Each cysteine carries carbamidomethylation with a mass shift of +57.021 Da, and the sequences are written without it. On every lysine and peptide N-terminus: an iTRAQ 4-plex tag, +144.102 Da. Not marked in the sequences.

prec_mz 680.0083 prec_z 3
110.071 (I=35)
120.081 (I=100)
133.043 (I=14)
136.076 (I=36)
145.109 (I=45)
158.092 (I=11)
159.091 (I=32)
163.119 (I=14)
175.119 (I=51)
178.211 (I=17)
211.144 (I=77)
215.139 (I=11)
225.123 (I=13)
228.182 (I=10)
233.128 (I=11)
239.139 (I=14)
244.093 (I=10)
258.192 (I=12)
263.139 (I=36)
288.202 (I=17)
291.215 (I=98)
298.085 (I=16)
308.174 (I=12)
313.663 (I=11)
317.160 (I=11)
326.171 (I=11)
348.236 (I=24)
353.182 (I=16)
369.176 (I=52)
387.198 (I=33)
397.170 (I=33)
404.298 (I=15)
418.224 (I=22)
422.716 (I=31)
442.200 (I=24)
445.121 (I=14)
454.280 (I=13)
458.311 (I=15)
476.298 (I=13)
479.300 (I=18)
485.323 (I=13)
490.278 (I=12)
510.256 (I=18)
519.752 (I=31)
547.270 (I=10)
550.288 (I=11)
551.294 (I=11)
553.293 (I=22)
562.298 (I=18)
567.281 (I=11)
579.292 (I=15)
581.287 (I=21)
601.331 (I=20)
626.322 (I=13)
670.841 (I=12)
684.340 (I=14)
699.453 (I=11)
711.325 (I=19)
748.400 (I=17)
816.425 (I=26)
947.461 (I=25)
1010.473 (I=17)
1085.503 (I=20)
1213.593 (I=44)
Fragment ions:
y1+ 175.119
y4+ 551.294
y5+ 711.325
y8+ 1010.473
b2+ 442.200
b4+ 626.322
b4++ 313.663
b5++ 387.198
b6++ 422.716
y1-NH3+ 158.092
H immonium 110.071
F immonium 120.081
C(cam) immonium 133.043
cleaved tag 145.109
Interpretation: CHIAFAALEAVCFQTR
Estimated confidence: secure, 99%
Molecular formula: C87[13C]3H140N25[15N]O24S2 | Mass error: -0.8 ppm | Explained intensity: 28% | Backbone bonds with an ion: 8 of 15

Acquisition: The origin of the sample is Mus musculus. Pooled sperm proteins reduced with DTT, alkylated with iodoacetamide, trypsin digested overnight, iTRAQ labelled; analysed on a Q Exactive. Experimental condition: material: sperm; itraq mix: Cmtm4 knockout and wild type. Peptides were generated by digestion with trypsin. The measurements were made on Q Exactive.